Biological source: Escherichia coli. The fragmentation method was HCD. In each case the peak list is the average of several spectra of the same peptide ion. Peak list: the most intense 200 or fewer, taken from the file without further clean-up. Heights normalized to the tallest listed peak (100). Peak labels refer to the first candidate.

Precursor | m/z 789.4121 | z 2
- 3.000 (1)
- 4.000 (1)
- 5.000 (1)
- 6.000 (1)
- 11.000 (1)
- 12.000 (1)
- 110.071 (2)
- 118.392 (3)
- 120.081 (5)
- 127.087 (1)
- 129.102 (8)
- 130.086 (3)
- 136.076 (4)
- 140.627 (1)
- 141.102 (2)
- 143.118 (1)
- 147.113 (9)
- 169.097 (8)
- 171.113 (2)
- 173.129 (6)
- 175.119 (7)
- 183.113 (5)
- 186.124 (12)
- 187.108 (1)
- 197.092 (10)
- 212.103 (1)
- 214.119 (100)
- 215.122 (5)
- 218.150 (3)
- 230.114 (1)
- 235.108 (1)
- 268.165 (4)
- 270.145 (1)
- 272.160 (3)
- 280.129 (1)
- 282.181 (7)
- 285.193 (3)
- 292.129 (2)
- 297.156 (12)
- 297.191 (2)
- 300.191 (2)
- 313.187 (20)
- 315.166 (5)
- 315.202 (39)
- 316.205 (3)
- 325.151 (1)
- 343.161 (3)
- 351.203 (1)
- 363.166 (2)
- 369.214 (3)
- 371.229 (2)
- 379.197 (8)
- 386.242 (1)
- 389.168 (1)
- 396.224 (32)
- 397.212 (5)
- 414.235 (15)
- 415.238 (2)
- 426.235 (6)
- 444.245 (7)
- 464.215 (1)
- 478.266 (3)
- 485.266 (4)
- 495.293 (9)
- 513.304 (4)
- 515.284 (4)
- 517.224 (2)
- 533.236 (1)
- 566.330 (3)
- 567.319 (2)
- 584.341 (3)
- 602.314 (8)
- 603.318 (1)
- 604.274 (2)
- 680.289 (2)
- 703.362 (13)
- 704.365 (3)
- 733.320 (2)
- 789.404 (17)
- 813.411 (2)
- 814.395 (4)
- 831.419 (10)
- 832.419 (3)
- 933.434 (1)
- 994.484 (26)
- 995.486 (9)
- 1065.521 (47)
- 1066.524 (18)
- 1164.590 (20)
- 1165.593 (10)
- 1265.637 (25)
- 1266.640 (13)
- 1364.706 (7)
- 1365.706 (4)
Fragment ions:
147.113  y1+
218.150  y2+
315.202  y3+
444.245  y4+
515.284  y5+
602.314  y6+
703.362  y7+
831.419  y8+
994.484  y9+
1065.521  y10+
1164.590  y11+
1265.637  y12+
1364.706  y13+
214.119  b2+
313.187  b3+
414.235  b4+
513.304  b5+
584.341  b6+
129.102  y1-H2O+
130.086  y1-NH3+
297.191  y3-H2O+
426.235  y4-H2O+
813.411  y8-H2O+
814.395  y8-NH3+
197.092  b2-NH3+
396.224  b4-H2O+
397.212  b4-NH3+
495.293  b5-H2O+
566.330  b6-H2O+
567.319  b6-NH3+
186.124  a2+
285.193  a3+
386.242  a4+
789.404  precursor++
141.102  int. PA-CO
143.118  int. VA-CO
169.097  int. PA
171.113  int. VA
212.103  int. QT-H2O
230.114  int. QT
235.108  int. AY
272.160  int. TVA
282.181  int. VTV-H2O
292.129  int. YQ
297.156  int. NVT-H2O
300.191  int. VTV
315.166  int. NVT
363.166  int. AYQ
371.229  int. VTVA
389.168  int. TSAE
464.215  int. AYQT
136.076  Y immonium
215.122  b2+ M+1
316.205  y3+ M+1
415.238  b4+ M+1
603.318  y6+ M+1
704.365  y7+ M+1
832.419  y8+ M+1
995.486  y9+ M+1
1066.524  y10+ M+1
1165.593  y11+ M+1
1266.640  y12+ M+1
1365.706  y13+ M+1
Ranking:
#1 VNVTVAYQTSAEPAK 99%
Elemental formula: C69H112N18O24
Monoisotopic mass: 1576.8097 Da
Backbone bonds with an ion: 13 of 14
Taxon: Escherichia coli
Stretches of unproven order: V1-N2